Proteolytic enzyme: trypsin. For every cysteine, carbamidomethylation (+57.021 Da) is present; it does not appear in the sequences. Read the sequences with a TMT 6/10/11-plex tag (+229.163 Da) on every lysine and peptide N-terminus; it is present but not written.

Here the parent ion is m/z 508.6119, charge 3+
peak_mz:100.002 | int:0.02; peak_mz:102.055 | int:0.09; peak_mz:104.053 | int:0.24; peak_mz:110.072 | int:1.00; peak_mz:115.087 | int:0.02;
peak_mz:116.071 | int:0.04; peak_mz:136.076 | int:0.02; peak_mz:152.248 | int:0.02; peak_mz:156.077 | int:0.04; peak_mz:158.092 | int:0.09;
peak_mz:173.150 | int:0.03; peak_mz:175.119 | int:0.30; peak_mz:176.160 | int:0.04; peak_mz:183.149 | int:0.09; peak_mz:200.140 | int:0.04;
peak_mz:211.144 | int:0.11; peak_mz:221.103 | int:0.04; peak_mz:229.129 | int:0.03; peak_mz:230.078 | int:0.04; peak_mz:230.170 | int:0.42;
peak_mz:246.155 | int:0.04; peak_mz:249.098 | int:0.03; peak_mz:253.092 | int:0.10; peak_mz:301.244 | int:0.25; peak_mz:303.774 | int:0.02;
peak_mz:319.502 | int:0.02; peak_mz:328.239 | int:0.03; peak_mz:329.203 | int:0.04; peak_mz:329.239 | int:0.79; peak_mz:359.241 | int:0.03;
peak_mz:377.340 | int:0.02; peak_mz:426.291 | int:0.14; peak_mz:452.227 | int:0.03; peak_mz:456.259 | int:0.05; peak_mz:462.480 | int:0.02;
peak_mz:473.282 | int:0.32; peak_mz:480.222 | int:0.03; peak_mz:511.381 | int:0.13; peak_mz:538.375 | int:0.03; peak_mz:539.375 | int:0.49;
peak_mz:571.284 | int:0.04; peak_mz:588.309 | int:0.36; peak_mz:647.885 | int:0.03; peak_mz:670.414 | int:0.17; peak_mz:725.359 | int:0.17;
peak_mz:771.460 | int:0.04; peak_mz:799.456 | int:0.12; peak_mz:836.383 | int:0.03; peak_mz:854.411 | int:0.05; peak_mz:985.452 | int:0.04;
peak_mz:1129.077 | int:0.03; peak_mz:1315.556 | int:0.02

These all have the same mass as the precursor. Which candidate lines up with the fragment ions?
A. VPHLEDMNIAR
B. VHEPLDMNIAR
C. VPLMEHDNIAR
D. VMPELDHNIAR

VPLMEHDNIAR, labeled C. A count of matched b and y ions gives 6 for A, 5 for B, 12 for C and 7 for D.

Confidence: confident, 99%
Peak labels:
Imm-E: 102.06
Imm-M: 104.05
Imm-H: 110.07
y1-NH3: 158.09
y1: 175.12
PL-CO internal: 183.15
PL internal: 211.14
y2-NH3: 229.13
DN internal: 230.08
cleaved tag: 230.17
y2: 246.16
HD internal: 253.09
a1: 301.24
b1: 329.24
y3: 359.24
b2: 426.29
y4-NH3: 456.26
y4: 473.28
HDNI internal: 480.22
a3: 511.38
b3: 539.38
y5-NH3: 571.28
y5: 588.31
b4: 670.41
a5: 771.46
b5: 799.46
y7: 854.41
y8: 985.45